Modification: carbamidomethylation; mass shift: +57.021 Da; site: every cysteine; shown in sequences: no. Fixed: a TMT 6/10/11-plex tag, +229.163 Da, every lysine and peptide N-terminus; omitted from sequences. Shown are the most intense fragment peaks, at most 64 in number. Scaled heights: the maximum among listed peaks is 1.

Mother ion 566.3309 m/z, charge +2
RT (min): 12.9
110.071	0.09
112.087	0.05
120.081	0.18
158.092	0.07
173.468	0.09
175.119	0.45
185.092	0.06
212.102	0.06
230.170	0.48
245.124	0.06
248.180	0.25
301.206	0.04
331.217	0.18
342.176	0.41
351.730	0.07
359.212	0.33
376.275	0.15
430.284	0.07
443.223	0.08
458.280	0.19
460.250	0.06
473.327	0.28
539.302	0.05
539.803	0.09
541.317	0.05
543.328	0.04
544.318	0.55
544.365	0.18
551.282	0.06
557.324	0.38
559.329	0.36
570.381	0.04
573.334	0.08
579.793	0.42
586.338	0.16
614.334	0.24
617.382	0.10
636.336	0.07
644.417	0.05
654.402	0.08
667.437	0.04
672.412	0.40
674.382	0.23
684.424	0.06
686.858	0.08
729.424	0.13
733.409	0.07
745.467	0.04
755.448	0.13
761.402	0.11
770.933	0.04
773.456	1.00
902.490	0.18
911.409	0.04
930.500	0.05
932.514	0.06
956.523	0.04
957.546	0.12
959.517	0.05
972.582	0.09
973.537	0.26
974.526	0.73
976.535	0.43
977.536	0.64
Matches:
1. EVTITPSR (0.99)
Modified residues: only the fixed ones; Formula: C46[13C]4H87N12[15N]O16; Calculated monoisotopic mass: 1130.6498 Da; Intensity explained: 46%; Bond coverage: 6 of 7; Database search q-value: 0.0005; Measured neutral mass: 1130.647 Da
Marked peaks:
m/z 112.087: R-NH3 immonium
m/z 158.092: y1-NH3
m/z 175.119: y1
m/z 185.092: int(PS)
m/z 230.170: intact tag
m/z 245.124: y2-NH3
m/z 331.217: a1
m/z 342.176: y3-NH3
m/z 359.212: b1
m/z 430.284: a2
m/z 443.223: y4-NH3
m/z 458.280: b2
m/z 460.250: y4
m/z 541.317: b3-H2O
m/z 557.324: precursor-H2O++
m/z 559.329: b3
m/z 573.334: y5
m/z 644.417: a4
m/z 654.402: b4-H2O
m/z 672.412: b4
m/z 674.382: y6
m/z 745.467: a5
m/z 755.448: b5-H2O
m/z 773.456: b5
m/z 957.546: b7

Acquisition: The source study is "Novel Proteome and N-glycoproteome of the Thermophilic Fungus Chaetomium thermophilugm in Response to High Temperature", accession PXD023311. The sample derives from Thermochaetoides thermophila. The digest was prepared with trypsin. Fragmentation was carried out by HCD, with Q Exactive Plus as the instrument.